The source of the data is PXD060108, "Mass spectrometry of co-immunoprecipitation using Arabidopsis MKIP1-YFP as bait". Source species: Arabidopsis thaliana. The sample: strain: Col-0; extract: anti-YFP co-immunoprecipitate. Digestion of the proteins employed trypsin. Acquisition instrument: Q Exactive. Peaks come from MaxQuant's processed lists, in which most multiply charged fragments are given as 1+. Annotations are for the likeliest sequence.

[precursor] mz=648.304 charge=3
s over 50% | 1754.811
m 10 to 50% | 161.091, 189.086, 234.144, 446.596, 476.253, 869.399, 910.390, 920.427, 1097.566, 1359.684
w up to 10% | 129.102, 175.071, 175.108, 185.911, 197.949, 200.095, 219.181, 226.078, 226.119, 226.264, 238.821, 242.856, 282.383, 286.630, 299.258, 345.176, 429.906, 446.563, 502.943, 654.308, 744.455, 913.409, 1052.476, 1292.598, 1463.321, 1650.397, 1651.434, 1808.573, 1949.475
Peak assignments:
| m/z | ion |
|---|---|
| 234.144 | y2 +SK |
| 920.427 | y8 |
| 1754.811 | y16 |
| 189.086 | b2 +TS |
| 910.390 | b9 |
| 129.102 | y1-H2O |
| 345.176 | y3-H2O |
| 869.399 | y16-NH3^2 |
| 161.091 | a2 |
| 175.071 | int. SS |
Best hit: TSSGDHPVEINEQSVESK, low, 60%
Measured neutral mass: 1941.890 Da